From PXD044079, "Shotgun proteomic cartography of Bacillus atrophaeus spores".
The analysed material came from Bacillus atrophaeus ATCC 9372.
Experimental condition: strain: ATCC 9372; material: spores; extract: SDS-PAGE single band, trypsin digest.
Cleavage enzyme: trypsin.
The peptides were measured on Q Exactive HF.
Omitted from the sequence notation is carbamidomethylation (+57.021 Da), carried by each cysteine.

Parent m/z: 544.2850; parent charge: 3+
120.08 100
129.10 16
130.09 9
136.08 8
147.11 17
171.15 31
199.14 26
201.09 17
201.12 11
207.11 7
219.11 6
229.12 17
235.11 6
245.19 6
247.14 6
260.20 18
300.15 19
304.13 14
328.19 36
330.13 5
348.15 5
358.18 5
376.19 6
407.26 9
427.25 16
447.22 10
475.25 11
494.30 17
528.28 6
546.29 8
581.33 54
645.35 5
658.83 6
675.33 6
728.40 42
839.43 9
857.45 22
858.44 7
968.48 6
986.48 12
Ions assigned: y1 = 147.11, y2 = 260.20, y3 = 407.26, y4 = 494.30, y5 = 581.33, y6 = 728.40, y8 = 986.48, b2 = 199.14, b3 = 328.19, b4 = 427.25, b6 = 645.35, y1-18 = 129.10, y1-17 = 130.09, y7-18 = 839.43, y8-18 = 968.48, a2 = 171.15, AE internal = 201.09, VE-28 internal = 201.12, FS-28 internal = 207.11, FA internal = 219.11, VE internal = 229.12, FS internal = 235.11, VF internal = 247.14, AEE internal = 330.13, FAE internal = 348.15, EVF-18 internal = 358.18, EVF internal = 376.19, EVFA internal = 447.22, VEVF internal = 475.25, imm. F = 120.08
Call: VVEVFAEEFSSFLK
Estimated probability: 0.99
Close rivals: none
Modified residues: none; Chemical formula: C78H115N15O23; Precursor error: +2.5 ppm; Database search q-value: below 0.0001; From protein: Germination protease (gpr, A0ABM5LZ34); Neutral mass: 1629.833 Da